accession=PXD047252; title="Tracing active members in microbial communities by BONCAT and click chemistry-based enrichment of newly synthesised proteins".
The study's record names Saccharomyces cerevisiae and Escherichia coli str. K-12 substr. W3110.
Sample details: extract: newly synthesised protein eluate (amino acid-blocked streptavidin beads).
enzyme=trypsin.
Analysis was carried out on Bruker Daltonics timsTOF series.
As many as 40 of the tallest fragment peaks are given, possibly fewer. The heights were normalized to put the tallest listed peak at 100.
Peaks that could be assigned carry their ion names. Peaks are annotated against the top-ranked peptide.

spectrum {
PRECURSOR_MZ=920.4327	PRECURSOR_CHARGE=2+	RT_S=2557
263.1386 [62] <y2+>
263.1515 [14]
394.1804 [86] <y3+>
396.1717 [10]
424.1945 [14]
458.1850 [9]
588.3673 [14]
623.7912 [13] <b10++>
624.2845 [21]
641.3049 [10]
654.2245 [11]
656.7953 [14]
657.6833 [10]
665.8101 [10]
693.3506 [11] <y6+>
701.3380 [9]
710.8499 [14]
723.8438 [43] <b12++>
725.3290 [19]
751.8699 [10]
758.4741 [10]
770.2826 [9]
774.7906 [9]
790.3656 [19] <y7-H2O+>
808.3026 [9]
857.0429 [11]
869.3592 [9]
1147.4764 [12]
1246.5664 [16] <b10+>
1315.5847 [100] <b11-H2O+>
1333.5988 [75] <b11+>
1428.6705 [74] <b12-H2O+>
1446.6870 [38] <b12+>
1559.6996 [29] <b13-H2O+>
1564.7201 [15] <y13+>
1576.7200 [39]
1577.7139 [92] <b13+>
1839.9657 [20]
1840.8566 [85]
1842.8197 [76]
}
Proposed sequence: FQDEEVQRDVSIMPF
Certainty: 0.85
Other contenders: something unlisted [0.15]
Modified residues: none
Theoretical neutral mass: 1838.8509 Da
Mass error: -0.0 ppm
Explained intensity: 58%
Backbone bonds with an ion: 6 of 14
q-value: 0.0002
From protein: Chaperone protein DnaK (dnaK, P0A6Z0)
Location: 77-91
Organism: Escherichia coli
Measured neutral mass: 1838.851 Da
Peptide ends: one end was not made by the enzyme